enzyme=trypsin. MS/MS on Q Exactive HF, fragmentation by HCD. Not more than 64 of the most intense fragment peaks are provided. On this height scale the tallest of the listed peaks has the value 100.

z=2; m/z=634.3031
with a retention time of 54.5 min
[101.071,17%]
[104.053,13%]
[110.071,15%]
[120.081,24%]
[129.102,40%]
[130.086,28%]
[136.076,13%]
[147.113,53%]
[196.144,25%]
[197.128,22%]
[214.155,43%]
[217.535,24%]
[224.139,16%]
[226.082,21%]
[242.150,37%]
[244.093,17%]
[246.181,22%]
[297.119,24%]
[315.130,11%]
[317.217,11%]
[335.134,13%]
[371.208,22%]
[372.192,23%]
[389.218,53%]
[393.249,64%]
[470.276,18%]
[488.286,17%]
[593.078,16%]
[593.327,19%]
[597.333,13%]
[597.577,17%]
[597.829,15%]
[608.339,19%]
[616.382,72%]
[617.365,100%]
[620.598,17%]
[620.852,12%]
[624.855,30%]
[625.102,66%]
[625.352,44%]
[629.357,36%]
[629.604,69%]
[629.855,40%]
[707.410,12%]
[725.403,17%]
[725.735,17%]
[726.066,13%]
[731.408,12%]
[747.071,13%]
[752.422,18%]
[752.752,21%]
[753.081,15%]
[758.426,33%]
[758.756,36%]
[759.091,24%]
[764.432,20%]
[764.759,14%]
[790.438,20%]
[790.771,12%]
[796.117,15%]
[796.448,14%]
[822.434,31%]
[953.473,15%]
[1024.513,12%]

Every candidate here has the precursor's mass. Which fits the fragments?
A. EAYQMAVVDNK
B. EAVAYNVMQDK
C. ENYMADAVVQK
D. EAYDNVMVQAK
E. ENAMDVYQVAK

The answer is E. Tally of matched b and y ions: 1 for A, 1 for B, 3 for C, 1 for D and 9 for E.

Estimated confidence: secure
Annotation: y1+ = 147.113; y3+ = 317.217; y5+ = 608.339; y6+ = 707.410; y7+ = 822.434; y8+ = 953.473; y9+ = 1024.513; b2+ = 244.093; b3+ = 315.130; y1-H2O+ = 129.102; y1-NH3+ = 130.086; b2-H2O+ = 226.082; b3-H2O+ = 297.119; Q immonium = 101.071; M immonium = 104.053; Y immonium = 136.076